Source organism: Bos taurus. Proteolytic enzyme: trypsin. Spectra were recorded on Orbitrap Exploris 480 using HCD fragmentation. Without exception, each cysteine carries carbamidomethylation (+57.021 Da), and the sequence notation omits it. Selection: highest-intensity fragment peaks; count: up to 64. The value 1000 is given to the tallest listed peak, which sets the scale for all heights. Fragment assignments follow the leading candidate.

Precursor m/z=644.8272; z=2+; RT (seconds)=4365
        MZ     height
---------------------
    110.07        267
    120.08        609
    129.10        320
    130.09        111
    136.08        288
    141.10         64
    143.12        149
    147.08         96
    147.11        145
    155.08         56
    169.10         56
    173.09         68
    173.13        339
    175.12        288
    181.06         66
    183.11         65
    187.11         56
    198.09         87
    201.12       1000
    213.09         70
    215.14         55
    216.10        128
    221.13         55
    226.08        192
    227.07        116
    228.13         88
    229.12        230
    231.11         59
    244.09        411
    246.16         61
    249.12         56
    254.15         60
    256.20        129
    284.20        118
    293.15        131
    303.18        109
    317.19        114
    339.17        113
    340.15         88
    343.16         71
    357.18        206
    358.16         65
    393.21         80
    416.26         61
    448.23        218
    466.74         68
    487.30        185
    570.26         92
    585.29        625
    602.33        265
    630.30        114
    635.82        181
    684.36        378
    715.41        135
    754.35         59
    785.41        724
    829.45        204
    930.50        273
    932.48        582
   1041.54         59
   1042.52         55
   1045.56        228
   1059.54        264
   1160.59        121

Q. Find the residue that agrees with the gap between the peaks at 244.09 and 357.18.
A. gap=113.09; residue=leucine or isoleucine (L/I); residue mass=113.08

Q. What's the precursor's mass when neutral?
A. The m/z less the proton mass (1.00728), all multiplied by 2, is 1287.640 Da.

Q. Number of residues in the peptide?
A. It has 11 residues.

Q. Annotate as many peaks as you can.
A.
mz,ion
175.12,y1 +R
246.16,y2 +A
317.19,y3 +A
448.23,y4 +M
585.29,y5 +H
293.15,y5 2+
684.36,y6 +V
785.41,y7 +T
393.21,y7 2+
932.48,y8 +F
466.74,y8 2+
1045.56,y9 +L
1160.59,y10 +D
244.09,b2 +QD
357.18,b3 +L
226.08,b2-H2O
227.07,b2-NH3
339.17,b3-H2O
340.15,b3-NH3
216.10,a2
635.82,precursor-H2O 2+
173.13,int TV-CO
183.11,int TV-H2O
201.12,int TV
221.13,int FT-CO
229.12,int DL
231.11,int FT-H2O
249.12,int FT
110.07,immonium H
120.08,immonium F

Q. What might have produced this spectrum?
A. QDLFTVHMAAR
Match probability: 99%
Alternative assignments: none

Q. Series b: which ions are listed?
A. b2 and b3.

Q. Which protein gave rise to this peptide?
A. V-type proton ATPase subunit H (ATP6V1H, O46563), residues 133 to 143.